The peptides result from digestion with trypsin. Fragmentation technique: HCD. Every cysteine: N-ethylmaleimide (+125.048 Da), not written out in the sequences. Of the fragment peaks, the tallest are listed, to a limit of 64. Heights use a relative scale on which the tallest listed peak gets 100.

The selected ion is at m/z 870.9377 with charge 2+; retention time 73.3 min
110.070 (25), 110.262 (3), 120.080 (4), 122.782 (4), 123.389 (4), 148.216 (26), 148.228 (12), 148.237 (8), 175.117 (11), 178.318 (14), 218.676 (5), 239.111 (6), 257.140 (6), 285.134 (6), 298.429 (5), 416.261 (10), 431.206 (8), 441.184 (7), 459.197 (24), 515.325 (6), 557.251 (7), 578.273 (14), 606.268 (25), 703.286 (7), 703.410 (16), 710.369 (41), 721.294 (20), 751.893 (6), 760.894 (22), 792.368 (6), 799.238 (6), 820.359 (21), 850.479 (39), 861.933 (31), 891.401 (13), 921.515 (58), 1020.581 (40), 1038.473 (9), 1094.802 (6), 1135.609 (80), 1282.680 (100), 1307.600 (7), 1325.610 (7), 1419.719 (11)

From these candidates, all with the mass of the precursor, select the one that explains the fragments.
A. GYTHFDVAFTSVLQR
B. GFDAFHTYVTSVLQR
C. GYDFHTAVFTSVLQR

GYTHFDVAFTSVLQR, candidate A.

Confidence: 0.99
Fragment assignments: 175.117 y_1+, 416.261 y_3+, 515.325 y_4+, 703.410 y_6+, 850.479 y_7+, 921.515 y_8+, 1020.581 y_9+, 1135.609 y_10+, 1282.680 y_11+, 1419.719 y_12+, 710.369 y_12++, 760.894 y_13++, 459.197 b_4+, 606.268 b_5+, 721.294 b_6+, 820.359 b_7+, 891.401 b_8+, 1038.473 b_9+, 1325.610 b_12+, 751.893 y_13-H2O++, 441.184 b_4-H2O+, 703.286 b_6-H2O+, 1307.600 b_12-H2O+, 431.206 a_4+, 578.273 a_5+, 792.368 a_7+, 861.933 prec-H2O++, 239.111 int. TH, 257.140 int. HF-CO, 285.134 int. HF, 110.070 immonium H, 120.080 immonium F